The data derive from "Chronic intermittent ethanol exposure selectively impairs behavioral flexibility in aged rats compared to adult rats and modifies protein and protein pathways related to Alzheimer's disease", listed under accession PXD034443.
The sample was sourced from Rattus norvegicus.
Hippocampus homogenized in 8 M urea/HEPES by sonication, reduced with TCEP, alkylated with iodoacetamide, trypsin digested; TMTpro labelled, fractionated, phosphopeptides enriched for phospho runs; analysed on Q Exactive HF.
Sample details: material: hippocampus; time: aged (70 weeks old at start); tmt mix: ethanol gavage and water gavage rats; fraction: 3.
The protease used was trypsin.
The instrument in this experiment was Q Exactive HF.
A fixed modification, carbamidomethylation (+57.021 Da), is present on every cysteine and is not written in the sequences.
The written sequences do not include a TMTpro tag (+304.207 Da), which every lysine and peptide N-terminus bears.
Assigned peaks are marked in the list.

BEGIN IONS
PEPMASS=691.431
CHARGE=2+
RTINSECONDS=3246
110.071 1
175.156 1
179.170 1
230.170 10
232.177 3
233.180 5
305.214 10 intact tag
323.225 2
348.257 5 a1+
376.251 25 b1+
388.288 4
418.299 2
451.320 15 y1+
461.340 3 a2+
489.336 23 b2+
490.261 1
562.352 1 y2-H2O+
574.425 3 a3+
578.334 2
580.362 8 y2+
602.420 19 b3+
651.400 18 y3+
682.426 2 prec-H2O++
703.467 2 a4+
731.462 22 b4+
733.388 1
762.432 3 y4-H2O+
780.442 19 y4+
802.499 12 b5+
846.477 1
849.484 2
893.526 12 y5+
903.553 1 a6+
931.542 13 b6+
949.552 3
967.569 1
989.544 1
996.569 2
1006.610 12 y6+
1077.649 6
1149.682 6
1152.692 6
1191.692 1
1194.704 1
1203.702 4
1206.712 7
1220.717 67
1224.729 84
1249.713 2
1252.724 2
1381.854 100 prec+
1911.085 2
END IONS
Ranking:
* ALIEAEK	85%
* ALLEAEK	10%
The sequence fits with Ile and with Leu.
Modifications: only the fixed ones
Molecular formula: C50[13C]14H110N10[15N]4O18
Bonds covered: 6 of 6
Order taken from the database: none